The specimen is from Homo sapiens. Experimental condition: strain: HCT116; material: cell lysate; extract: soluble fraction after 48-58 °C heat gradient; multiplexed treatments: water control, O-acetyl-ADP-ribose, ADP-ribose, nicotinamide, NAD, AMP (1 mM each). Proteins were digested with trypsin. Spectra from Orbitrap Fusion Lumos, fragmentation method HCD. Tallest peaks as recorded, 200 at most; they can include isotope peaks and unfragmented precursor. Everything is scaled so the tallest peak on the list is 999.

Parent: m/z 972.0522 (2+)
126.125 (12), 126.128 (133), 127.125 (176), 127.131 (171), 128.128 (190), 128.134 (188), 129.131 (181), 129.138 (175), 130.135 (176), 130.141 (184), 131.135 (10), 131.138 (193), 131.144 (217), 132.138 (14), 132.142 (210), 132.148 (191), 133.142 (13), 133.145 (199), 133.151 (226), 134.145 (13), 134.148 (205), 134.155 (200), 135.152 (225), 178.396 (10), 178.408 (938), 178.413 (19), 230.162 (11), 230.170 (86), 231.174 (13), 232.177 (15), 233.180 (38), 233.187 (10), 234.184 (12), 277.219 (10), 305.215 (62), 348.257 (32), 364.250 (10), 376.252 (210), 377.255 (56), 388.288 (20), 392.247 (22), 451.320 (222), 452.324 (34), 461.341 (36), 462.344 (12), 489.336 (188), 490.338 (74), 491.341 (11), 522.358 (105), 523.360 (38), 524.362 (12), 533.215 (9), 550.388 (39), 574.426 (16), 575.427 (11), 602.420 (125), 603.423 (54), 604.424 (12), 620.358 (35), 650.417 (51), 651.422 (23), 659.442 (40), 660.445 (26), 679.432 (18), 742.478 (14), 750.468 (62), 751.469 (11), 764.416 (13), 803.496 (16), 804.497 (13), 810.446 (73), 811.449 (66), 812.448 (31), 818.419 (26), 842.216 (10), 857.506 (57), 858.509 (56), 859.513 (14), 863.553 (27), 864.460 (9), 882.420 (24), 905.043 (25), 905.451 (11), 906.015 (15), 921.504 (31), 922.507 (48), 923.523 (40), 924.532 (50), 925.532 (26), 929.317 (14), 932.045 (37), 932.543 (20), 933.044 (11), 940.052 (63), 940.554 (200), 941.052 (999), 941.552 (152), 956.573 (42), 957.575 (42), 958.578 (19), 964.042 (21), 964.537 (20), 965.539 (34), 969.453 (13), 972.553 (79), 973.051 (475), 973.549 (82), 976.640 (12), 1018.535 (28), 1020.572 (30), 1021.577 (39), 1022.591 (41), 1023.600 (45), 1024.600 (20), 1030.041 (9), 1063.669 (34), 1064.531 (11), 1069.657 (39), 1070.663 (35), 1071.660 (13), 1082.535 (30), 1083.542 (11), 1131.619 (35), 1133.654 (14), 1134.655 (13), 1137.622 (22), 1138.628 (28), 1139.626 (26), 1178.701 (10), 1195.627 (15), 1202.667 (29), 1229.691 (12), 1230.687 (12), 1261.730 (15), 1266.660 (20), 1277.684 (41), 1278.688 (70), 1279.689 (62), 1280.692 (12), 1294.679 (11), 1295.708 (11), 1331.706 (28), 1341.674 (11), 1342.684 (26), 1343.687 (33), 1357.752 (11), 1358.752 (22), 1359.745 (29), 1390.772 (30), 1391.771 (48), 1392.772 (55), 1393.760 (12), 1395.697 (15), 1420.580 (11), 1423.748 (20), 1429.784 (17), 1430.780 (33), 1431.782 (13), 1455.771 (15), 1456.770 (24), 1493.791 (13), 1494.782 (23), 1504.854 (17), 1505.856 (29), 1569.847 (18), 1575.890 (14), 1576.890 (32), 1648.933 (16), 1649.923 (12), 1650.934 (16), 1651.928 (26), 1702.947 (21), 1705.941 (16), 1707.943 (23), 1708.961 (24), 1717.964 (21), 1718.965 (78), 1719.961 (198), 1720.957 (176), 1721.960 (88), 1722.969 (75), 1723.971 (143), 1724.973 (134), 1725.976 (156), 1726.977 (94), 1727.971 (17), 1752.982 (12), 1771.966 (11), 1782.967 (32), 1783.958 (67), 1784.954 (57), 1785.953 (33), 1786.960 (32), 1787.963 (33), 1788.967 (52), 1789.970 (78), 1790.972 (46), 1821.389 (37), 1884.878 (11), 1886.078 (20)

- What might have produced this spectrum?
    (tmtpro)-AILGM(ox)DVLC(cam)QAK(tmtpro) (0.99)

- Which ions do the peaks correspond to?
  tag reporter at 133.151 | tag reporter at 135.152 | y1 at 451.320 | tag reporter at 131.144 | tag reporter at 132.142 | b1 at 376.252 | tag reporter at 134.148 | tag reporter at 134.155 | tag reporter at 133.145 | tag reporter at 131.138 | tag reporter at 132.148 | tag reporter at 128.128 | tag reporter at 128.134 | b2 at 489.336 | tag reporter at 130.141 | tag reporter at 129.131 | tag reporter at 130.135 | tag reporter at 127.125 | tag reporter at 129.138 | tag reporter at 127.131 | tag reporter at 126.128 | b3 at 602.420 | y2 at 522.358 | b2 iso1 at 490.338 | y4 at 810.446 | y4 iso1 at 811.449 | precursor-CH4SO++ at 940.052 | intact tag at 305.215 | b6-CH4SO at 857.506 | b1 iso1 at 377.255 | b6-CH4SO iso1 at 858.509 | y10-CH4SO iso2 at 1392.772 | b3 iso1 at 603.423 | y3 at 650.417 | y10-CH4SO iso1 at 1391.771 | y6 iso1 at 1023.600 | b7-CH4SO at 956.573 | b7-CH4SO iso1 at 957.575 | y9-CH4SO at 1277.684 | y6 at 1022.591 | y5 at 923.523 | b4 at 659.442 | b8-CH4SO at 1069.657 | y2 iso1 at 523.360 | a2 at 461.341 | b8-CH4SO iso1 at 1070.663 | y1 iso1 at 452.324 | a1 at 348.257 | b6 at 921.504 | y4 iso2 at 812.448 | b7 at 1020.572 | y10-CH4SO at 1390.772 | y7 iso1 at 1138.628 | b4 iso1 at 660.445 | y7 iso2 at 1139.626 | y3 iso1 at 651.422 | y7 at 1137.622 | y6 iso2 at 1024.600 | y8-H2O at 1266.660 | b7-CH4SO iso2 at 958.578 | a3 at 574.426 | tag reporter at 132.138 | b6-CH4SO iso2 at 859.513 | b5-CH4SO at 742.478 | b8 at 1133.654 | b8 iso1 at 1134.655 | tag reporter at 134.145 | b8-CH4SO iso2 at 1071.660 | tag reporter at 133.142 | b3 iso2 at 604.424 | y2 iso2 at 524.362 | b9-CH4SO iso1 at 1230.687 | a2 iso1 at 462.344 | b9-CH4SO at 1229.691 | tag reporter at 126.125 | y9 at 1341.674 | a3 iso1 at 575.427 | b10-CH4SO at 1357.752 | b2 iso2 at 491.341 | tag reporter at 131.135

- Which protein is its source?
  ATP-dependent RNA helicase DDX39A (DDX39A, O00148), residues 78 to 89; it is shared, with other genes numbering 1.